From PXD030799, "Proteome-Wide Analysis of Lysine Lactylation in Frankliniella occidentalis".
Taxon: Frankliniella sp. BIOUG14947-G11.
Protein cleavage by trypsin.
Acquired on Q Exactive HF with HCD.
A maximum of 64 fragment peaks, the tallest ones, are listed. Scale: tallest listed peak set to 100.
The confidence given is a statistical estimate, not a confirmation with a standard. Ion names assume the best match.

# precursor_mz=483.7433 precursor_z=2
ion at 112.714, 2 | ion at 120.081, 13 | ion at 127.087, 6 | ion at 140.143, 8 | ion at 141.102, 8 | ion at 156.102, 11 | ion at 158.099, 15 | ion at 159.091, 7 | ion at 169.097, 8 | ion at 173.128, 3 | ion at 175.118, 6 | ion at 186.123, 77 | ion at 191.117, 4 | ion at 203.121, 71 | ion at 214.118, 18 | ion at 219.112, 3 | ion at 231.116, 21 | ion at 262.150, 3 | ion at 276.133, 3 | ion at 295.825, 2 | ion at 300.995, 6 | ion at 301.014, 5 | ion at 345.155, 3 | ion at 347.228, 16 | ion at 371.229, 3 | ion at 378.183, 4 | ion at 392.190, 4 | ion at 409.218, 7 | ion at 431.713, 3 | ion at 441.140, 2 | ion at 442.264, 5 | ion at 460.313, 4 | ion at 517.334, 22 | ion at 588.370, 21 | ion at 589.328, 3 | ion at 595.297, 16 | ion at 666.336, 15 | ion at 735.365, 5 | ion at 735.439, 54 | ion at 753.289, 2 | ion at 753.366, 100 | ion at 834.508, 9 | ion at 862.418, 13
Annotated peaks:
- 175.118: y(1) +R
- 262.150: y(2) +S
- 409.218: y(3) +F
- 595.297: y(4) +W
- 666.336: y(5) +A
- 753.366: y(6) +S
- 214.118: b(2) +NV
- 392.190: y(3)-NH3
- 186.123: a(2)
- 345.155: internal-SAW
- 120.081: imm F
- 159.091: imm W
Best candidate: NVSAWFSR, probability 99%
Chemical formula: C44H63N13O12 | Theoretical neutral mass: 965.4719 Da | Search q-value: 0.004 | Order not fixed by the main ion series: N1-V2